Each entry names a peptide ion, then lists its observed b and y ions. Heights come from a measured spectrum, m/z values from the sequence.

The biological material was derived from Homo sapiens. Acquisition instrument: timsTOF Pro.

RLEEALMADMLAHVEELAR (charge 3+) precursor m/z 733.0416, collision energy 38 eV
[246.156,30] y2,
[356.703,20] b6^2,
[359.240,38] y3,
[422.223,15] b7^2,
[427.230,58] y7^2,
[457.742,37] b8^2,
[462.749,71] y8^2,
[488.283,14] y4,
[515.255,32] b9^2,
[519.291,45] y9^2,
[528.278,4] b4,
[580.776,21] b10^2,
[584.811,37] y10^2,
[599.315,29] b5,
[617.325,59] y5,
[677.843,34] y12^2,
[712.399,48] b6,
[716.394,100] y6,
[741.366,17] b13^2,
[743.363,5] y13^2,
[790.900,11] b14^2,
[799.905,15] y14^2,
[835.424,19] y15^2,
[843.439,10] b7,
[853.453,48] y7,
[855.421,27] b15^2,
[914.476,10] b8,
[919.942,4] b16^2,
[924.490,44] y8,
[964.466,10] y17^2,
[976.484,23] b17^2,
[1012.003,23] b18^2,
[1021.008,25] y18^2,
[1029.503,39] b9,
[1037.574,22] y9,
[1160.544,19] b10,
[1273.628,4] b11,
[1344.665,10] b12

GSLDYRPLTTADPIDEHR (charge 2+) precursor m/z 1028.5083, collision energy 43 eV
[312.178,70] y2,
[441.220,88] y3,
[536.235,88] b5,
[692.336,68] b6,
[766.384,79] y6,
[1175.605,100] b11

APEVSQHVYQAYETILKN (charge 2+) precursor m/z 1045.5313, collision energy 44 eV
[261.156,56] y2,
[298.140,35] b3,
[374.240,94] y3,
[397.208,16] b4,
[487.324,17] y4,
[588.372,100] y5,
[612.299,16] b6,
[749.358,73] b7,
[848.426,48] b8,
[880.477,17] y7,
[951.515,57] y8,
[1011.489,16] b9,
[1079.573,78] y9,
[1242.636,35] y10

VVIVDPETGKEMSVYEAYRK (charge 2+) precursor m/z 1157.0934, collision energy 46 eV
[199.144,32] b2,
[526.324,36] b5,
[537.314,100] y4,
[829.420,68] y6,
[1146.561,14] y9

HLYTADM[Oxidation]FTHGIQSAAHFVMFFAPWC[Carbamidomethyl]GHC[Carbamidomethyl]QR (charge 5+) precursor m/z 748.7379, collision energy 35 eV
[251.150,31] b2,
[329.148,45] y5^2,
[351.166,69] b6^2,
[409.163,100] y6^2,
[414.214,43] b3,
[463.208,41] y3,
[498.218,29] b8^2,
[502.203,49] y7^2,
[515.261,62] b4,
[586.298,33] b5,
[600.267,75] y4,
[657.289,51] y5,
[701.325,56] b6,
[702.324,33] b12^2,
[733.316,21] y11^2,
[798.836,48] y12^2,
[817.319,62] y6,
[845.388,21] b15^2,
[990.434,69] y15^2,
[1003.398,25] y7

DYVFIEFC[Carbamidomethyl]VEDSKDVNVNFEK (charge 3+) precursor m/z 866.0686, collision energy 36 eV
[279.098,33] b2,
[378.166,66] b3,
[525.234,33] b4,
[537.267,38] y4,
[636.335,34] y5,
[638.318,29] b5,
[647.817,31] y11^2,
[750.378,12] y6,
[841.888,48] y14^2,
[849.446,12] y7,
[914.429,18] b7,
[915.422,26] y15^2,
[964.473,37] y8,
[979.944,24] y16^2,
[980.935,41] b16^2,
[1036.486,31] y17^2,
[1092.568,14] y9,
[1110.020,100] y18^2,
[1159.554,24] y19^2,
[1161.025,42] b19^2,
[1179.600,14] y10

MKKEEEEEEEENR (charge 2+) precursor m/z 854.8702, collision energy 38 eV
[517.280,74] b4,
[547.247,100] y4,
[775.365,66] b6,
[805.332,17] y6,
[934.375,78] y7,
[1063.417,35] y8,
[1192.460,45] y9,
[1321.503,15] y10

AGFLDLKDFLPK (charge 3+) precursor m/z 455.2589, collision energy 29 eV
[244.166,100] y2,
[276.134,57] b3,
[310.176,8] y5^2,
[357.250,68] y3,
[430.766,54] y7^2,
[488.279,20] y8^2,
[504.245,32] b5,
[504.318,56] y4,
[544.821,44] y9^2,
[618.355,37] y10^2,
[619.345,36] y5,
[747.440,15] y6,
[860.451,42] b8,
[860.524,29] y7,
[975.551,19] y8,
[1088.635,32] y9

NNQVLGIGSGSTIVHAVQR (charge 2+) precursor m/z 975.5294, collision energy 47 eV
[229.093,40] b2,
[303.178,66] y2,
[357.152,100] b3,
[402.246,33] y3,
[456.220,91] b4,
[473.283,59] y4,
[569.304,93] b5,
[610.342,41] y5,
[626.326,56] b6,
[709.410,53] y6,
[739.410,44] b7,
[796.431,9] b8,
[822.494,54] y7,
[923.542,39] y8,
[940.485,9] b10,
[1010.574,22] y9,
[1067.596,29] y10,
[1154.628,35] y11,
[1211.649,38] y12,
[1241.648,54] b13,
[1324.733,51] y13,
[1340.717,19] b14,
[1381.755,29] y14,
[1494.839,34] y15,
[1647.881,20] b17

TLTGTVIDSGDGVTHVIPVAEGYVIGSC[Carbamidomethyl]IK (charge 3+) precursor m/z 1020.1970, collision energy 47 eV
[215.139,48] b2,
[260.197,19] y2,
[316.187,89] b3,
[373.208,27] b4,
[420.228,23] y3,
[474.256,11] b5,
[507.260,52] y4,
[564.281,48] y5,
[573.324,10] b6,
[677.365,29] y6,
[686.408,100] b7,
[696.863,70] y13^2,
[727.860,94] b15^2,
[753.405,31] y14^2,
[776.433,10] y7,
[777.394,39] b16^2,
[801.435,39] b8,
[833.936,60] b17^2,
[871.469,39] y16^2,
[882.462,37] b18^2,
[888.467,39] b9,
[921.993,42] y17^2,
[931.997,53] b19^2,
[945.489,11] b10,
[996.518,31] y9,
[1000.038,37] y19^2,
[1086.062,40] y21^2,
[1117.537,35] b12,
[1125.561,43] y10,
[1129.578,11] y22^2,
[1142.079,24] b23^2,
[1187.091,78] y23^2,
[1196.598,34] y11,
[1216.606,28] b13,
[1243.633,65] y24^2,
[1276.666,9] b26^2,
[1293.168,28] y25^2,
[1295.666,9] y12,
[1372.202,45] y27^2,
[1392.719,79] y13,
[1422.726,9] y28^2,
[1454.712,9] b15

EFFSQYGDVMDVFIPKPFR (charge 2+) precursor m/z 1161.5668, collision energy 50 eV
[277.118,46] b2,
[419.240,22] y3,
[424.187,34] b3,
[547.335,42] y4,
[639.277,43] b5,
[644.388,100] y5,
[757.472,12] y6,
[802.341,11] b6,
[904.540,28] y7,
[974.389,28] b8,
[1118.636,27] y9,
[1249.676,34] y10,
[1319.525,70] b11

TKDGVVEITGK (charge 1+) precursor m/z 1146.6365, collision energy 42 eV
[547.309,52] y5,
[600.335,71] b6,
[646.377,100] y6,
[729.378,57] b7,
[802.467,46] y8,
[842.462,41] b8,
[917.494,88] y9,
[943.509,20] b9,
[1000.531,57] b10